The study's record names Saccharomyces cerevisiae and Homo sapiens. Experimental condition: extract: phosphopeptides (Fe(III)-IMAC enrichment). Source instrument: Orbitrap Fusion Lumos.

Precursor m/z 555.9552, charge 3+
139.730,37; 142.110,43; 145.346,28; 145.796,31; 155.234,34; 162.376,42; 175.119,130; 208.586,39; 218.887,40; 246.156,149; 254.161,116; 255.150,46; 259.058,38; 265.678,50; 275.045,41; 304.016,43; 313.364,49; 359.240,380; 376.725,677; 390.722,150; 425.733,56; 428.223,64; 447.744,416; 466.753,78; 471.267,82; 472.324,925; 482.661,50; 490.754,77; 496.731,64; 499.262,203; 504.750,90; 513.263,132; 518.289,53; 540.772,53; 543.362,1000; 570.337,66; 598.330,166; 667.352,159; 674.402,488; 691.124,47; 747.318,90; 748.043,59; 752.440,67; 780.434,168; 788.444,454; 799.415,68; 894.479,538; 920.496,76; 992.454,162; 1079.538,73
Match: RPSSAVS[Phospho]LNMALLAR [very strong]
Modified residues: phosphorylation on S7; Calculated monoisotopic mass: 1664.8433 Da; Precursor error: +0.3 ppm
Fragment annotation:
543.362	y5
472.324	y4
894.479	b9-H3PO4
674.402	y6
788.444	y7
447.744	b9-H3PO4^2
359.240	y3
499.262	b5
780.434	b8-H3PO4
598.330	b6
992.454	b9
667.352	b7-H3PO4
390.722	b8-H3PO4^2
246.156	y2
513.263	b10-H3PO4^2
175.119	y1
254.161	b2
747.318	b7-H2O
471.267	a5
570.337	a6
428.223	b4
496.731	b9^2